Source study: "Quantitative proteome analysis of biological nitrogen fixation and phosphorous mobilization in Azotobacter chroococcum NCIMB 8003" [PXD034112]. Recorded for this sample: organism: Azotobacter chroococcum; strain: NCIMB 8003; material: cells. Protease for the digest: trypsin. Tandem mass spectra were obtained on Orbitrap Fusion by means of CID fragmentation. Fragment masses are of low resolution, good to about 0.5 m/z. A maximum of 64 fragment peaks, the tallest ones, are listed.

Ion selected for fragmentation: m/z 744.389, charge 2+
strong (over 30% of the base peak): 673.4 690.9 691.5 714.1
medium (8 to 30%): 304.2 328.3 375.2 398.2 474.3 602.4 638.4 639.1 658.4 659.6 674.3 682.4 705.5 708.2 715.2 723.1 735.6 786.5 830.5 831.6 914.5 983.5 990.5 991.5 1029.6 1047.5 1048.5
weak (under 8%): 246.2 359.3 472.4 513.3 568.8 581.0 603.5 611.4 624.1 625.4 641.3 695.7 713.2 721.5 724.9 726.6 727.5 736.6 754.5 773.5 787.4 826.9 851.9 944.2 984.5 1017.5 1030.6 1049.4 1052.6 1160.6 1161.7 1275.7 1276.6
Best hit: VLDLGC(+57.02)GDGELLAR
Probability correct: 99%
Modified residues: carbamidomethylation on C6; Formula: C62H106N18O22S; Monoisotopic mass: 1486.7450 Da; Cleavages seen: 9 of 13; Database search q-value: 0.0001; Measured neutral mass: 1486.763 Da; Stretches of unproven order: V1-L2, D8-E10, A13-R14
Annotated peaks:
* 246.2 = y2
* 328.3 = b3
* 359.3 = y3
* 472.4 = y4
* 581.0 = y11^2
* 638.4 = y12^2
* 658.4 = b6 or y6
* 735.6 = precursor-H2O^2
* 773.5 = y7
* 830.5 = y8
* 831.6 = y8 M+1
* 990.5 = y9
* 1029.6 = y10-H2O
* 1047.5 = y10
* 1048.5 = y10 M+1
* 1160.6 = y11
* 1275.7 = y12
* 1276.6 = y12 M+1